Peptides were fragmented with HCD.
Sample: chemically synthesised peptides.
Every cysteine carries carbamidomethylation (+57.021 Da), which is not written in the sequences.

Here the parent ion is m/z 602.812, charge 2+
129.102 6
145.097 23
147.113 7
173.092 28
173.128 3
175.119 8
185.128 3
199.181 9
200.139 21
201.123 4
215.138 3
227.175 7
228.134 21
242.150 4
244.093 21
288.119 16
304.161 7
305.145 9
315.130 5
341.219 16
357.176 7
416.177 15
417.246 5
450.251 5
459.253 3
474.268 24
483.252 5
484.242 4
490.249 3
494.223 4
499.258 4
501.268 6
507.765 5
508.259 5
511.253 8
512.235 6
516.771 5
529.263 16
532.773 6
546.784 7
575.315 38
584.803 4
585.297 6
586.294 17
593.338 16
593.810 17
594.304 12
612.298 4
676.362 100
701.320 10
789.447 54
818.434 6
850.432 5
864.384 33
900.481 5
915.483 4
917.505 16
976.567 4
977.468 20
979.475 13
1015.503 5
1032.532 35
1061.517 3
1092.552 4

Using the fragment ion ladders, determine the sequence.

Neutral mass 1203.609 Da (precursor m/z 602.812, 2+).

The y series is read from the C-terminus and starts from water plus a proton (19.018):
y1 175.119: +156.101 = R
y2 304.161: +129.042 = E
y3 417.246: +113.085 = L/I
y4 474.268: +57.022 = G
y5 575.315: +101.047 = T
y6 676.362: +101.047 = T
y7 789.447: +113.085 = L/I
y8 917.505: +128.058 = Q
y9 1032.532: +115.027 = D
Last y ion to MH+: 172.08 = a gap that may be A + T (this step gives no order)

The b ions, taken from the N-terminus, build up from a proton (1.007):
b2 173.092: +172.085 = a gap that may be A + T (this step gives no order)
b3 288.119: +115.027 = D
b4 416.177: +128.058 = Q
b5 529.263: +113.086 = L/I

That gives {172.085}DQLTTGLER; these steps do not settle the rest. L is written for L/I.

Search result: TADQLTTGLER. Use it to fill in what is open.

172.085: TA, 172.085 by calculation
Whole peptide: calculated 1203.610 Da, measured 1203.609.

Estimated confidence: 99%
Annotated peaks: [(175.119, "y1+"), (304.161, "y2+"), (417.246, "y3+"), (474.268, "y4+"), (575.315, "y5+"), (676.362, "y6+"), (789.447, "y7+"), (917.505, "y8+"), (459.253, "y8++"), (1032.532, "y9+"), (516.771, "y9++"), (173.092, "b2+"), (288.119, "b3+"), (416.177, "b4+"), (529.263, "b5+"), (900.481, "y8-NH3+"), (450.251, "y8-H2O++"), (1015.503, "y9-NH3+"), (507.765, "y9-H2O++"), (508.259, "y9-NH3++"), (511.253, "b5-H2O+"), (512.235, "b5-NH3+"), (612.298, "b6-H2O+"), (145.097, "a2+"), (501.268, "a5+"), (593.810, "p-H2O++"), (594.304, "p-NH3++"), (215.138, "internal LT"), (242.150, "internal QL"), (244.093, "internal DQ"), (315.130, "internal ADQ"), (357.176, "internal DQL")]